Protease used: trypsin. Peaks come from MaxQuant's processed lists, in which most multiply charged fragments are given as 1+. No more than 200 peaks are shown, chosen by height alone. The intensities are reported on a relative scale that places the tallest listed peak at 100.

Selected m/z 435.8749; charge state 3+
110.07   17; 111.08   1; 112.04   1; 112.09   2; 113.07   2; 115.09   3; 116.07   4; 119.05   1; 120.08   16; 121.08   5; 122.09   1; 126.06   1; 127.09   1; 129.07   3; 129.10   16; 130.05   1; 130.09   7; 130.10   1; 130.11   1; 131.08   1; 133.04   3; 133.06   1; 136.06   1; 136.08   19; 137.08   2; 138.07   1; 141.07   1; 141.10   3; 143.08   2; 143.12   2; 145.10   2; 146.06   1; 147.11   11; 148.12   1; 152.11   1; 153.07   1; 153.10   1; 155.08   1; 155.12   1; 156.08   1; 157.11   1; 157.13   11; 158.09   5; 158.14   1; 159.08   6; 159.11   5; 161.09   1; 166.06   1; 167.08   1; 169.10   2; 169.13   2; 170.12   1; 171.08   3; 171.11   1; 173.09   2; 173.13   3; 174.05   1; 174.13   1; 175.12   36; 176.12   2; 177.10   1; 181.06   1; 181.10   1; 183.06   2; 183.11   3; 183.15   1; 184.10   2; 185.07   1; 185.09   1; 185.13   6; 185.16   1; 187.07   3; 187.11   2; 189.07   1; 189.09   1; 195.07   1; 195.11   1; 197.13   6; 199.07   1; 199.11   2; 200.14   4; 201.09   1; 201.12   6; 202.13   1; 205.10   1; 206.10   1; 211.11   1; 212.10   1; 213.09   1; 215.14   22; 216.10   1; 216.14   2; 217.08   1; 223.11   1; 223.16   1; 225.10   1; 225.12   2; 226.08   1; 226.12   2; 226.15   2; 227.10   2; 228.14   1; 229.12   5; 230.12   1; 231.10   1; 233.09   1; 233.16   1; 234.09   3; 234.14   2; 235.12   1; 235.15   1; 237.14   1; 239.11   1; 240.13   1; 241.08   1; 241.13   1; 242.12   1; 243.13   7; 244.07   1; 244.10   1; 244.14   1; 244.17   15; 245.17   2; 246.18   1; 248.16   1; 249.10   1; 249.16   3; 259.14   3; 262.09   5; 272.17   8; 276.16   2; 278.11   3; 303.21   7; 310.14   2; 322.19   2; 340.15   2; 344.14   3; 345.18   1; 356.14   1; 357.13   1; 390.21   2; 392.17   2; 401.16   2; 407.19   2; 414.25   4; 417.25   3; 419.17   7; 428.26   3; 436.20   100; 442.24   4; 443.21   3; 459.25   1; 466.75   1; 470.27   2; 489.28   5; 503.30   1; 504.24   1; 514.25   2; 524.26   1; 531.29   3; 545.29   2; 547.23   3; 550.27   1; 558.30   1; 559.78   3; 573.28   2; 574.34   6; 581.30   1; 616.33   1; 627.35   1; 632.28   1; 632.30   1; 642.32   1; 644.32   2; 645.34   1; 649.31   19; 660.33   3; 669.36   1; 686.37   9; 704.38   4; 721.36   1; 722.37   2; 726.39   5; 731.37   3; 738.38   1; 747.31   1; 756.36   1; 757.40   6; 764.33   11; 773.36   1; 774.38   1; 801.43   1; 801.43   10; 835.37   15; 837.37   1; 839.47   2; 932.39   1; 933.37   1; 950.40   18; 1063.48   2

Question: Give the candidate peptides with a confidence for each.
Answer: LEIDADC(cam)GEKR
Probability correct: 99%

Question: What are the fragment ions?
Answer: y1 (175.12); y2 (303.21); y4 (489.28); y5 (649.31); y6 (764.33); y7 (835.37); y8 (950.40); y9 (1063.48); b2 (243.13); y1-H2O (157.11); y1-NH3 (158.09); y3-H2O (414.25); y5-NH3 (632.28); y6-NH3 (747.31); y8-H2O (932.39); y8-NH3 (933.37); b2-H2O (225.12); a2 (215.14); imm. R-NH3 (112.09); imm. C(cam) (133.04); y1 isotope (176.12); a2 isotope (216.14); b2 isotope (244.14)

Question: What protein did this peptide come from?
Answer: LOW QUALITY PROTEIN: pseudouridylate synthase 7 homolog (LOC118282261, A0A9R0ETB9, Spodoptera frugiperda), residues 769 to 779.